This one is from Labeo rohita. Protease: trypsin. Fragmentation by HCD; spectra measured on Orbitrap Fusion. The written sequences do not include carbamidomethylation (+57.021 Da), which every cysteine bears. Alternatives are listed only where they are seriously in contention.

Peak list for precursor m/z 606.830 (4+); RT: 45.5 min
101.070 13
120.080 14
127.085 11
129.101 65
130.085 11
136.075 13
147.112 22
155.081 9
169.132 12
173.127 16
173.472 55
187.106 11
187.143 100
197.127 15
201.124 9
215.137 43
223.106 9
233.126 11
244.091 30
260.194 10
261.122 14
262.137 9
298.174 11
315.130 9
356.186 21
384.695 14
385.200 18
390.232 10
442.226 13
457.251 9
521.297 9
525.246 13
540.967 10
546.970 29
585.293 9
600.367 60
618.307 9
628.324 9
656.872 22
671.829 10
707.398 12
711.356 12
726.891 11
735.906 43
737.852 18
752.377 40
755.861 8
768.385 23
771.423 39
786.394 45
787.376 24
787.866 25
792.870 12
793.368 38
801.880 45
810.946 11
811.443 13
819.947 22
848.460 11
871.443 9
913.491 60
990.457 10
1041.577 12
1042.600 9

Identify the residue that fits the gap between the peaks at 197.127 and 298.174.
Gap 101.047: threonine (T), residue mass 101.048.

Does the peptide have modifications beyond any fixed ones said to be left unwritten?
No, none.

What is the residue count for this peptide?
Residue count: 25.

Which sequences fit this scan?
{"VPTVSSGTGPAGTTAVKPTDPLKDK": "almost certain"}

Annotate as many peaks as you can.
internal-GP-CO at 127.085 | y1-H2O at 129.101 | y1-NH3 at 130.085 | y1 at 147.112 | internal-GP at 155.081 | a2 at 169.132 | internal-TV-CO at 173.127 | y3-NH3++ at 187.106 | b2 at 197.127 | internal-TV at 201.124 | y2 at 262.137 | b3 at 298.174 | y3 at 390.232 | internal-KPTD at 442.226 | y8++ at 457.251 | y9++ at 521.297 | y16+++ at 546.970 | y5 at 600.367 | b7 at 628.324 | y12++ at 656.872 | y13++ at 707.398 | b8-H2O at 711.356 | y14++ at 735.906 | b9-H2O at 768.385 | y15++ at 771.423 | b9 at 786.394 | y16-H2O++ at 810.946 | y16-NH3++ at 811.443 | y16++ at 819.947 | y17++ at 848.460 | y8 at 913.491 | y9 at 1041.577

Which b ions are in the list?
b2, b3, b7 and b9.

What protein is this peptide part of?
Calpastatin (H4Q32_019634, A0ABQ8LNR3), residues 160 to 184.

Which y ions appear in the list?
y1, y2, y3, y5, y8, y9, y12, y13, y14, y15, y16 and y17.

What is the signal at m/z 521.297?
What appears at m/z 521.297 is y9++, namely the last 9 residues (KPTDPLKDK), charge 2+.